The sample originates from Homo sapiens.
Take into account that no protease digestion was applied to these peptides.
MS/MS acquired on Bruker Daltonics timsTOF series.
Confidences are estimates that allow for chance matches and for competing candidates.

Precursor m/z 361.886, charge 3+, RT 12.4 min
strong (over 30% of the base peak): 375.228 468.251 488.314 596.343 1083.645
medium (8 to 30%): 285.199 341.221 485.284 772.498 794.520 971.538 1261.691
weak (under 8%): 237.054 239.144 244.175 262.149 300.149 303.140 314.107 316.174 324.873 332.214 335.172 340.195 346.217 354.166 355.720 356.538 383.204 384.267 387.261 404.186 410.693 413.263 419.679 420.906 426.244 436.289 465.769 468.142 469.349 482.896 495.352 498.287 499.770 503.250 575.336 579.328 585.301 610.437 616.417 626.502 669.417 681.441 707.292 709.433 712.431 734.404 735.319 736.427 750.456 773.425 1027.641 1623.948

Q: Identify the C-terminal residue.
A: It is arginine (R).

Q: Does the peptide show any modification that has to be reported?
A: Yes. Reportable: cyclisation to pyroglutamate on the N-terminus.

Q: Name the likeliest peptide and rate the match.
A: (pyro)-QTVRKILSR
Certainty: 0.90

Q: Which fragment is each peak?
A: 262.149 -> y_2; 285.199 -> internal-RK; 324.873 -> y_8^3; 346.217 -> b_6-18^2; 375.228 -> y_3; 384.267 -> internal-VRK; 436.289 -> y_7^2; 468.251 -> b_4; 488.314 -> y_4; 579.328 -> b_5-17; 596.343 -> b_5; 616.417 -> y_5; 681.441 -> a_6; 709.433 -> b_6; 772.498 -> y_6; 1083.645 -> precursor